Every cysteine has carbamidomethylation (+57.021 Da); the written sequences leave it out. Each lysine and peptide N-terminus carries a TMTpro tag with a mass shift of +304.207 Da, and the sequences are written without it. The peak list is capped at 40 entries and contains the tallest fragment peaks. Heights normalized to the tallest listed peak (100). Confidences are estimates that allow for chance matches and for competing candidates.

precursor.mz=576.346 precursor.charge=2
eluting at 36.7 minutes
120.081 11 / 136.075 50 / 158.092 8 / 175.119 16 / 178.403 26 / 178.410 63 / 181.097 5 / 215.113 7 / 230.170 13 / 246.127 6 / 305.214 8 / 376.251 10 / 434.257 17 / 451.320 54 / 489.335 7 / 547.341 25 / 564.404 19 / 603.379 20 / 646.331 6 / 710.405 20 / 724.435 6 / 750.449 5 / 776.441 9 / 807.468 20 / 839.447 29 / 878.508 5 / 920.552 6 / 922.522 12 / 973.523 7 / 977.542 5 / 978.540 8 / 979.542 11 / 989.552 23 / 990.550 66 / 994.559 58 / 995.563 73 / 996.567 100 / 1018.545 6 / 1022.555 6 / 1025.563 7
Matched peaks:
- y1 +R, 175.12
- y7, 776.44
- b1 +A, 376.25
- b2 +L, 489.34
- b3 +N, 603.38
- b4 +F, 750.45
- b5 +G, 807.47
- b6 +L, 920.55
- y1-NH3, 158.09
- y2-NH3, 215.11
- y6-NH3, 646.33
- F immonium, 120.08
- intact tag, 305.21
Match: ALNFGLGR
ID confidence: probable, 90%
PTMs: only the fixed ones; Formula: C46[13C]7H87N13[15N]2O13; Calculated monoisotopic mass: 1150.6783 Da; Backbone bonds with an ion: 7 of 7; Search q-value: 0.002; Observed mass: 1150.677 Da; Residues the ladder does not order: none

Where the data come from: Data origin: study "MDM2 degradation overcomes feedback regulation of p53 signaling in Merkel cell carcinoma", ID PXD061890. Sample source (organism): Homo sapiens. Protease: trypsin. Fragmentation by HCD; spectra measured on Orbitrap Fusion Lumos.